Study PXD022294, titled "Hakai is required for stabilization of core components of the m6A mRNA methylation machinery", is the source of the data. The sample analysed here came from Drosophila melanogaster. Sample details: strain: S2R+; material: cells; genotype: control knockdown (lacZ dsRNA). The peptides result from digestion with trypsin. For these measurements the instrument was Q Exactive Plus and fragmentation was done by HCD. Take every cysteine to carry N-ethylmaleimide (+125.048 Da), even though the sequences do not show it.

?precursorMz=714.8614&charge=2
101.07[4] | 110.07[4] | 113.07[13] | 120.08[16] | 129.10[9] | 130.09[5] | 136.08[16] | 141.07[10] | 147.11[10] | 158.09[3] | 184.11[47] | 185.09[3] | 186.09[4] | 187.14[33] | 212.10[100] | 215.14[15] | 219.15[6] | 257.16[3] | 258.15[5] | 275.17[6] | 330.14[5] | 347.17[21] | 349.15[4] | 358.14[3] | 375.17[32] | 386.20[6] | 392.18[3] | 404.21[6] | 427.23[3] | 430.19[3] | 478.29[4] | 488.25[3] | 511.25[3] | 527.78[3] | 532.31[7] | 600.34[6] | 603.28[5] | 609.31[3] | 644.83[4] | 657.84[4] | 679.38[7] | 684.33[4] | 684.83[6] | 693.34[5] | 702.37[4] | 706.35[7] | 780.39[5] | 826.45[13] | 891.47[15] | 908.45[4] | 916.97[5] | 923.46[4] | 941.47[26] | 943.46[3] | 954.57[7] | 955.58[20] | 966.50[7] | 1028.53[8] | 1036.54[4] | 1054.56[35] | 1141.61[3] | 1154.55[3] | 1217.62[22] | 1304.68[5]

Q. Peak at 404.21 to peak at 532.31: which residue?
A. With a residue mass of 128.09, lysine (K) matches the gap of 128.10.

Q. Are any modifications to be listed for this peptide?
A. Yes. Modification(s): an acetaldehyde adduct on the N-terminus.

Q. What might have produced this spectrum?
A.
1. [Delta:H(2)C(2)]-NAYLDFFKEQK [85%]

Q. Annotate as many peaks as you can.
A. 147.11: y1, 275.17: y2, 404.21: y3, 532.31: y4, 679.38: y5, 826.45: y6, 941.47: y7, 1054.56: y8, 527.78: y8(2+), 1217.62: y9, 609.31: y9(2+), 644.83: y10(2+), 141.07: b1, 212.10: b2, 375.17: b3, 488.25: b4, 603.28: b5, 1154.55: b9, 129.10: y1-H2O, 130.09: y1-NH3, 257.16: y2-H2O, 258.15: y2-NH3, 386.20: y3-H2O, 923.46: y7-H2O, 1036.54: y8-H2O, 358.14: b3-NH3, 113.07: a1, 184.11: a2, 347.17: a3, 706.35: precursor-NH3(2+), 392.18: int(YLD), 101.07: Q immonium, 120.08: F immonium, 136.08: Y immonium